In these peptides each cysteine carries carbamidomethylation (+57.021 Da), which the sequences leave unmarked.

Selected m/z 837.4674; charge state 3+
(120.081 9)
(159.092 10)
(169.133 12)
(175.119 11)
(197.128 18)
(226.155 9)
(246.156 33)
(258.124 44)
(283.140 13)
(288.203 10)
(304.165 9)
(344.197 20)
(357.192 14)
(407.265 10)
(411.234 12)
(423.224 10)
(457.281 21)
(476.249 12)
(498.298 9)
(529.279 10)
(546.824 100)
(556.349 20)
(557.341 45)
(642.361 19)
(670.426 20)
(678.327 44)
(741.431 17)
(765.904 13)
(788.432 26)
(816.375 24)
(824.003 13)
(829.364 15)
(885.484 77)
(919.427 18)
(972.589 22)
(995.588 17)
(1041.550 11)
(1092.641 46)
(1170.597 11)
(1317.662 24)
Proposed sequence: NAPVFIVPPPPSMAPPLDIPAK[+114.0429]K
Reliability: 0.65
Alternatives: NAPVFIVPPPPSMAPPLDIPAKK[+114.0429] [0.20]
Taxon: Phaffia rhodozyma
Fragment matches under the best match: 557.341 y4, 670.426 y5, 995.588 y8, 498.298 y8²⁺, 1092.641 y9, 546.824 y9²⁺, 788.432 y14²⁺, 885.484 y16²⁺, 283.140 b3, 529.279 b5, 642.361 b6, 741.431 b7, 169.133 PV-CO internal, 197.128 PV internal, 344.197 PVF internal, 407.265 IVPP internal, 411.234 PAK[+114.0429] internal, 423.224 PPLD internal, 457.281 PVFI internal, 476.249 PPPPS internal, 556.349 PVFIV internal, 120.081 immonium F

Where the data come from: The origin of the sample is Phaffia rhodozyma. The study asks how the E3 ubiquitin ligase PTR1 regulates carotenoid, sterol and lipid metabolism in the astaxanthin-producing yeast Xanthophyllomyces dendrorhous. Ubiquitinated peptides from wild-type strain CBS 6938 cells were compared with those from a PTR1-disrupted mutant. Protease: trypsin. Setup: Q Exactive HF-X, HCD.